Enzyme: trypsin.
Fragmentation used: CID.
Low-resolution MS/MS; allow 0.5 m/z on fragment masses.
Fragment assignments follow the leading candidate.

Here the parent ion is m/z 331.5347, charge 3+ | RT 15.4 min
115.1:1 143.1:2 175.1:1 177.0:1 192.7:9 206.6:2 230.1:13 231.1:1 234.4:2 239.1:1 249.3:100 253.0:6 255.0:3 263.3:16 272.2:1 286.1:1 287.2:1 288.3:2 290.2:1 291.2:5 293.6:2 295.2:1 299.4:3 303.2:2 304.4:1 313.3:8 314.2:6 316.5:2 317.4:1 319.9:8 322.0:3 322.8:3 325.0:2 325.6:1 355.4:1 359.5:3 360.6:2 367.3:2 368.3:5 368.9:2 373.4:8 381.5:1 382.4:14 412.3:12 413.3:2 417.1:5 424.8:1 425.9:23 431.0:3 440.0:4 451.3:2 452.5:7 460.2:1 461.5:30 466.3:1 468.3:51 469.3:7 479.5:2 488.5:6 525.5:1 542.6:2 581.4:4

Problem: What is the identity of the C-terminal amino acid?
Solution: K = lysine.

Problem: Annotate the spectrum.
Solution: y4 468.3, y5 581.4, y5²⁺ 291.2, b4 412.3, b5²⁺ 263.3, b4+i 413.3, y4+i 469.3

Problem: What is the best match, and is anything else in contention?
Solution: LAARLTGYK
ID confidence: 90%
Other contenders: none in contention

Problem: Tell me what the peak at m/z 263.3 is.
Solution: The peak at m/z 263.3 comes from b5²⁺, that is, the first 5 residues (LAARL), charge 2+.

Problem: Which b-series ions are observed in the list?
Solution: b4 and b5.

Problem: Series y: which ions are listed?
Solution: y4 and y5.

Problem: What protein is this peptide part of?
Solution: Transcription termination/antitermination protein NusA (nusA, A0A1M6CCX3, Butyrivibrio fibrisolvens), residues 329 to 337.